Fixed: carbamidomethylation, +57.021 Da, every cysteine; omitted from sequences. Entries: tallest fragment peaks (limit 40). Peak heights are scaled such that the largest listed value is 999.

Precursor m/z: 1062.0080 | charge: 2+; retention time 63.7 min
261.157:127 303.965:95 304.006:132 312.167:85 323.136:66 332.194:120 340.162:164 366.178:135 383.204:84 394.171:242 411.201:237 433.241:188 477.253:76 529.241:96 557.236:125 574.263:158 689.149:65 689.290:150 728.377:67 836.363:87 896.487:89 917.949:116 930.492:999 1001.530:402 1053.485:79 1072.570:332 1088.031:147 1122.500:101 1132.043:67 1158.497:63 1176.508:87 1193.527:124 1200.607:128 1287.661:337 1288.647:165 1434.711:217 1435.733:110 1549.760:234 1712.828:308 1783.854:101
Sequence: GPNAAYDFSQAAPTGELTANK
Match confidence: confident, 99%
Modifications: none; Molecular formula: C92H139N25O33; Share of listed intensity explained: 77%; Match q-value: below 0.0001; Source protein: MAGE family member D1 (MAGED1, A0ABI0NRF0); Residues: 146-166; Protein's organism: Bos taurus; Neutral mass: 2122.001 Da
Ion assignments:
261.157 127 y2
303.965 95 ?
304.006 132 ?
312.167 85 a4
323.136 66 b4-17
332.194 120 y3
340.162 164 b4
366.178 135 ?
383.204 84 a5
394.171 242 b5-17
411.201 237 b5
433.241 188 y4
477.253 76 ?
529.241 96 ?
557.236 125 b6-17
574.263 158 b6
689.149 65 ?
689.290 150 b7
728.377 67 ?
836.363 87 b8
896.487 89 ?
917.949 116 ?
930.492 999 y9
1001.530 402 y10
1053.485 79 precursor-17^2+
1072.570 332 y11
1088.031 147 ?
1122.500 101 b11
1132.043 67 ?
1158.497 63 ?
1176.508 87 b12-17
1193.527 124 b12
1200.607 128 ?
1287.661 337 y13
1288.647 165 ?
1434.711 217 y14
1435.733 110 ?
1549.760 234 y15
1712.828 308 y16
1783.854 101 y17

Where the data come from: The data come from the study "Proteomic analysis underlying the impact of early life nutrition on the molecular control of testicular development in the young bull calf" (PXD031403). Origin (species): Bos taurus. Conditions of this sample: material: testes parenchyma. The digestion used trypsin. Setup: Q Exactive, HCD.